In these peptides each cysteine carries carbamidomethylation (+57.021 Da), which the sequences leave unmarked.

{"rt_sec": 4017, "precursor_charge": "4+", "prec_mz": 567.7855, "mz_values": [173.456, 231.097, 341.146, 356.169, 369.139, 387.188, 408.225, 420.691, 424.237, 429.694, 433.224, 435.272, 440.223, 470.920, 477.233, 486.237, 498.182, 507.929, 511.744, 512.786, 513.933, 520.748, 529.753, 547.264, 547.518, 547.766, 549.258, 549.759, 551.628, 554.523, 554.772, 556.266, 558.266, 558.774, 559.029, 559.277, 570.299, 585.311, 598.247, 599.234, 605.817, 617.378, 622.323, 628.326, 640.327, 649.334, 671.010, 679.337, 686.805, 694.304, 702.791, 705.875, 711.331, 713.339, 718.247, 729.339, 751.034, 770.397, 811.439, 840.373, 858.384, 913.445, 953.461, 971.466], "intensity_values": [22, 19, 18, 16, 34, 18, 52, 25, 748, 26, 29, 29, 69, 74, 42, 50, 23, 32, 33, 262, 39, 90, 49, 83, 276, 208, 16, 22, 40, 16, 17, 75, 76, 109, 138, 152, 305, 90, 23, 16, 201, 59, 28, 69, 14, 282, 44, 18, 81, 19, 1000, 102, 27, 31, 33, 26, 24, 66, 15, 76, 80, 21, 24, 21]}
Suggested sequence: QEGAETLELSADGRPVTTHTR
Estimated confidence: confident, 99%
Calculated monoisotopic mass: 2267.1142 Da | Intensity explained: 34% | Bonds covered: 11 of 20 | Residues the ladder does not order: Q1-E2, G3-A4, G13-R14, P15-R21
Fragment annotation: y10++ (570.299), y12++ (649.334), y9++ (512.786), y11++ (605.817), y13++ (705.875), y16+++ (585.311), b8 (858.384), b8-H2O (840.373), y13+++ (470.920), y17+++ (628.326), y14++ (770.397), y19+++ (671.010), y15+++ (551.628), y14+++ (513.933), b4-NH3 (369.139), y12+++ (433.224), b7-H2O (711.331), b7 (729.339), b9-H2O (953.461), b5-NH3 (498.182), b6-H2O (598.247), b9 (971.466), int. LSAD (387.188), b6-NH3 (599.234), y7 (811.439), y12-H2O++ (640.327)

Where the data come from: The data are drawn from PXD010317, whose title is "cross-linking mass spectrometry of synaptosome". Source species: Mus musculus. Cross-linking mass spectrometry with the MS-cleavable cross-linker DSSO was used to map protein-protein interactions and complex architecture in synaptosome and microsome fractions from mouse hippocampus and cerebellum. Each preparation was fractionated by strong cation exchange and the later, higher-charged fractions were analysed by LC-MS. Recorded for this sample: run type: fraction series; strain: C57BL/6; material: hippocampus; extract: synaptosome fraction; treatment: DSSO cross-linking; fraction: SCX fraction 17. Proteolysis was carried out with trypsin. Instrument and fragmentation method: LTQ Orbitrap Elite, CID.